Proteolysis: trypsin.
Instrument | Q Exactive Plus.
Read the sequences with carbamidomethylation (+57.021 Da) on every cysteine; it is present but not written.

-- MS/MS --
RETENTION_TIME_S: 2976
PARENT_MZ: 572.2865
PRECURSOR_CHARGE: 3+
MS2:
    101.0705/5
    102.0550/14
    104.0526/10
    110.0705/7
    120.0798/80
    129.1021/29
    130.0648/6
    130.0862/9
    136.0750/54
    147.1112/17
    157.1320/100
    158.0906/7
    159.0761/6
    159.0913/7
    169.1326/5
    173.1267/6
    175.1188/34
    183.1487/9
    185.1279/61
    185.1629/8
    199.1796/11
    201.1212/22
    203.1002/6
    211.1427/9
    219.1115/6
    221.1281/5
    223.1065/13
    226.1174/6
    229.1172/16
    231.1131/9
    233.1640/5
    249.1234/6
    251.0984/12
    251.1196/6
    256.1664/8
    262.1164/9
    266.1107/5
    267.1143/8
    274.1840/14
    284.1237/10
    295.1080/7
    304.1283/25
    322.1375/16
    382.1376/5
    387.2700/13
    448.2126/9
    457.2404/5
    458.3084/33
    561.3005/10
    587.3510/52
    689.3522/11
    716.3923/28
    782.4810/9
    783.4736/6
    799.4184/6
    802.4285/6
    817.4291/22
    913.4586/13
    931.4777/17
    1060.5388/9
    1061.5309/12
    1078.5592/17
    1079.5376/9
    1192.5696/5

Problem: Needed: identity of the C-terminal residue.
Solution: R, arginine.

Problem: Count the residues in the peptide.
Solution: 15 residues.

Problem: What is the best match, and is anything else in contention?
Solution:
1. ALASYMFNTEEALVR [confident]

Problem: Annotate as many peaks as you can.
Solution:
175.1188	y1
274.1840	y2
387.2700	y3
458.3084	y4
587.3510	y5
716.3923	y6
931.4777	y8
1078.5592	y9
185.1279	b2
256.1664	b3
158.0906	y1-NH3
457.2404	y8-H2O++
1060.5388	y9-H2O
1061.5309	y9-NH3
1192.5696	y10-NH3
157.1320	a2
159.0761	AS internal
262.1164	FN internal
267.1143	YM-CO internal
295.1080	YM internal
304.1283	ASY-H2O internal
322.1375	ASY internal
102.0550	E immonium
104.0526	M immonium
120.0798	F immonium
136.0750	Y immonium

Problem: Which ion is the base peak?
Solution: The m/z 157.1320 peak is a2, meaning the first 2 residues (AL), charge 1+, minus CO.